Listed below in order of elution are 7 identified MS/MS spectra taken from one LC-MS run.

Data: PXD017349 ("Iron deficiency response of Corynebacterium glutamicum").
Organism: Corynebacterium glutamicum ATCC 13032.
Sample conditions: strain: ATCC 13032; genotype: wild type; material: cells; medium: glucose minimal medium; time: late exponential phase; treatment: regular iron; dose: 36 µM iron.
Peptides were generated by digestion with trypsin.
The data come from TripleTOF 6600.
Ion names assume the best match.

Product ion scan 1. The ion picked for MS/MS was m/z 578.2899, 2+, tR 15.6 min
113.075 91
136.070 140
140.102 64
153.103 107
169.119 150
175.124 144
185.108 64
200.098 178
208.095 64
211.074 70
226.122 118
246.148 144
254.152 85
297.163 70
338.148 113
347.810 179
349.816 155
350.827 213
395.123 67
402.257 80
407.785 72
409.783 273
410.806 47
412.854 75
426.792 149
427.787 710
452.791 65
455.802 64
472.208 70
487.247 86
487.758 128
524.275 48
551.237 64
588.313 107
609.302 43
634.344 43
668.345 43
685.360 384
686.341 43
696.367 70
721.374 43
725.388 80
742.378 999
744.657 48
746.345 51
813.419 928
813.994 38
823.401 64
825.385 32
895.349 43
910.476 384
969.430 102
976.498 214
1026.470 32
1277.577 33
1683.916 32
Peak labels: y5+ (588.31); y6+ +P (685.36); y7+ +G (742.38); y8+ +A (813.42); y9+ +P (910.48); y4-NH3+ (472.21); y6-NH3+ (668.35)
Peptide call: SGTPAGPVNEAR
ID confidence: 90%

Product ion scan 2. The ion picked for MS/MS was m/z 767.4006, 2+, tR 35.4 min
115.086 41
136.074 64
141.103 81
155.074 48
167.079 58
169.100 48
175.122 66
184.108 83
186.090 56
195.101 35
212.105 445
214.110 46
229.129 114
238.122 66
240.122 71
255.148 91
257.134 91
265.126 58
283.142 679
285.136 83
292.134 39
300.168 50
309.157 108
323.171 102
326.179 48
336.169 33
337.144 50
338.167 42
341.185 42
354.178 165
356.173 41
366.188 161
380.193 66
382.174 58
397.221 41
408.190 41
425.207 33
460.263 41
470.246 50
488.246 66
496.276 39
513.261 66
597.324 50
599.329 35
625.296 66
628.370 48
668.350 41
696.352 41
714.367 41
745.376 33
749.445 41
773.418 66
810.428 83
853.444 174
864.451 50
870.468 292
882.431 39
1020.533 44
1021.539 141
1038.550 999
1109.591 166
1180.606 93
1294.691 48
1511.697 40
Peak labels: y1+ +R (175.12); y7+ (773.42); y8+ +P (870.47); y10+ +PA (1038.55); y11+ +A (1109.59); y12+ +A (1180.61); y14++ +PN (696.35); b4+ (354.18); b5+ +A (425.21); y2-NH3+ (229.13); y3-NH3+ (366.19); y4-NH3+ (513.26); y8-NH3+ (853.44); y10-H2O+ (1020.53); y10-NH3+ (1021.54); b4-H2O+ (336.17); b4-NH3+ (337.14); b5-NH3+ (408.19); a2+ (115.09); a5+ (397.22); internal PN-CO (184.11); internal NA (186.09); internal PN (212.11); internal APN (283.14); internal FH (285.14); internal PAPG (323.17); internal PGSV (341.19); internal FHA (356.17)
Peptide call: AAPNAAPAPGSVFHAR
ID confidence: 90%

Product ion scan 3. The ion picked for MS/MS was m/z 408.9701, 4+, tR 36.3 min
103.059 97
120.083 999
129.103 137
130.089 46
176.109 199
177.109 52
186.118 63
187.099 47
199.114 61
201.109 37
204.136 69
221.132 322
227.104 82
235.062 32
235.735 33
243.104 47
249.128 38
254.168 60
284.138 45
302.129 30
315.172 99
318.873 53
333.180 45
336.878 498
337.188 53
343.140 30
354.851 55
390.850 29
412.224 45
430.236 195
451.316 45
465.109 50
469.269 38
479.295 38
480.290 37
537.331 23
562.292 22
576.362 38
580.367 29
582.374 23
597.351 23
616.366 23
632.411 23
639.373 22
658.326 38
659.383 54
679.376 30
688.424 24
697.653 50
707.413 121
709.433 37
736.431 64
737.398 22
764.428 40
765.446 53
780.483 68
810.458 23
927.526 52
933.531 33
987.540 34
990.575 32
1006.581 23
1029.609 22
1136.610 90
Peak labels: y2+ +GK (204.14); y3+ +E (333.18); y4+ +P (430.24); y6+ +PM (658.33); y10+ (1136.61); b2+ +FT (249.13); y1-H2O+ (129.10); y1-NH3+ (130.09); y3-H2O+ (315.17); y4-H2O+ (412.22); a2+ (221.13); internal PE (227.10); internal PRPKPM (707.41); Imm-F (120.08)
Peptide call: FTFTPRPKPMPEGK
ID confidence: 90%

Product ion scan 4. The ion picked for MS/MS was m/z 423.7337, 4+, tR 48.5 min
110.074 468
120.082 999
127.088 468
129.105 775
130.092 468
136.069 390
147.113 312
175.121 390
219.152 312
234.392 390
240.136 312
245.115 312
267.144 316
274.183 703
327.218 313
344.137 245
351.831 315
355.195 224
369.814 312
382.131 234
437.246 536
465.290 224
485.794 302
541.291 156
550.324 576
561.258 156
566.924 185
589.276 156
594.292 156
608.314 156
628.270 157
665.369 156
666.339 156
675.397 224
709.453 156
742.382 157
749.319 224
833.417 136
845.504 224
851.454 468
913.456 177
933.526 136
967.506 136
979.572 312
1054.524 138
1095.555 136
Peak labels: y1+ +R (175.12); y2+ +V (274.18); y3+ +Y (437.25); y4+ +L (550.32); y5+ +D (665.37); y6+ +W (851.45); y6-H2O+ (833.42); b5-H2O+ (465.29); internal PGVT (355.20)
Peptide call: TKPGVTEKWDLYVR
ID confidence: 90%

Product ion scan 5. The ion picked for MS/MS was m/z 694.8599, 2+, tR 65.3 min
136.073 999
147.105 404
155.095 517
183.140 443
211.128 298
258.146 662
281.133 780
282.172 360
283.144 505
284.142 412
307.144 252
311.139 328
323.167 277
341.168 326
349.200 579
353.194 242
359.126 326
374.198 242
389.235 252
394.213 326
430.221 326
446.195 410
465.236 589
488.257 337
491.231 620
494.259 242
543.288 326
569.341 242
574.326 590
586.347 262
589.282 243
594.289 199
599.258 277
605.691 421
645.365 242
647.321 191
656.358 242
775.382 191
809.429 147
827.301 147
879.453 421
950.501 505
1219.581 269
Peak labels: y3+ +LEK (389.24); y5+ +NA (574.33); y6+ +A (645.37); y8+ +AY (879.45); y9+ +A (950.50); y2-H2O+ (258.15); Imm-Y (136.07)
Peptide call: GNGPLAAYANALEK
ID confidence: 90%

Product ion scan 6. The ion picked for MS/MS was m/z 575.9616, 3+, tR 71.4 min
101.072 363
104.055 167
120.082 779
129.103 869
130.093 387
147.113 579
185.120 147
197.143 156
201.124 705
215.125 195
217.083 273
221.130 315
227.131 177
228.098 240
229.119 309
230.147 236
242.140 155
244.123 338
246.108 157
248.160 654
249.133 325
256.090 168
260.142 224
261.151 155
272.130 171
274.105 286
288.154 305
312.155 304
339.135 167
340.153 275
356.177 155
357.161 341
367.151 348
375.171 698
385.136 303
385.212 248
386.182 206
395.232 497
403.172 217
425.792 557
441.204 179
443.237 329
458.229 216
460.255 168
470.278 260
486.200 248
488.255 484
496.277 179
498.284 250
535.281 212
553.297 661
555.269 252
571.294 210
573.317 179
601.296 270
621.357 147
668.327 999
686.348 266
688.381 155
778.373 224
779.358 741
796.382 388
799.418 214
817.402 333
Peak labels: y1+ +K (147.11); y2+ +T (248.16); y3+ +F (395.23); y4+ +T (496.28); y5+ +G (553.30); y6+ +D (668.33); y7+ +Q (796.38); b2+ +MK (260.14); b3+ +D (375.17); b4+ +I (488.26); b7+ +LTD (817.40); y1-H2O+ (129.10); y2-H2O+ (230.15); y5-H2O+ (535.28); y7-H2O+ (778.37); y7-NH3+ (779.36); b3-H2O+ (357.16); a4+ (460.26); internal DI-CO (201.12); internal TD (217.08); internal DI (229.12); internal DGT-H2O (256.09); internal DGT (274.11); Imm-Q (101.07); Imm-M (104.06); Imm-F (120.08)
Peptide call: MKDILTDIQDGTFTK
ID confidence: 99%

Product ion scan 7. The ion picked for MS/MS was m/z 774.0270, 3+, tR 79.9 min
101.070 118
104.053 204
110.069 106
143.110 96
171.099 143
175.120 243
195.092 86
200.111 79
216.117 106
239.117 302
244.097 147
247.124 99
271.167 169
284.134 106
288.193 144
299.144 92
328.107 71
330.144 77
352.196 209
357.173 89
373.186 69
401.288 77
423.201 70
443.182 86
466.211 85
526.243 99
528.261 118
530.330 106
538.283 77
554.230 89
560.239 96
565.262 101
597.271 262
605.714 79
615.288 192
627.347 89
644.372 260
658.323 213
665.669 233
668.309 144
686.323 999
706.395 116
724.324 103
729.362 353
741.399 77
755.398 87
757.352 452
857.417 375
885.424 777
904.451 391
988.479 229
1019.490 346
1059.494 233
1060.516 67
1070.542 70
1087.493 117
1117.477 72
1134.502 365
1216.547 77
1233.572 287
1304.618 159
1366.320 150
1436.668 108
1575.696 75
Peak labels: y1+ +R (175.12); y3+ +IL (401.29); y4+ +E (530.33); y5+ +N (644.37); y7+ +ME (904.45); y8+ +D (1019.49); y9+ +D (1134.50); y10+ +V (1233.57); y11+ +A (1304.62); b5+ (528.26); b6+ +S (615.29); b7+ +A (686.32); b8+ +A (757.35); b9+ +Q (885.42); b11+ +MA (1087.49); y5-NH3+ (627.35); y6-H2O+ (755.40); y9-NH3+ (1117.48); y10-NH3+ (1216.55); b6-H2O+ (597.27); b6-H2O++ (299.14); b7-H2O+ (668.31); a8+ (729.36); Imm-M (104.05)
Peptide call: NRDAASAAQMAVDDMENEILR
ID confidence: 99%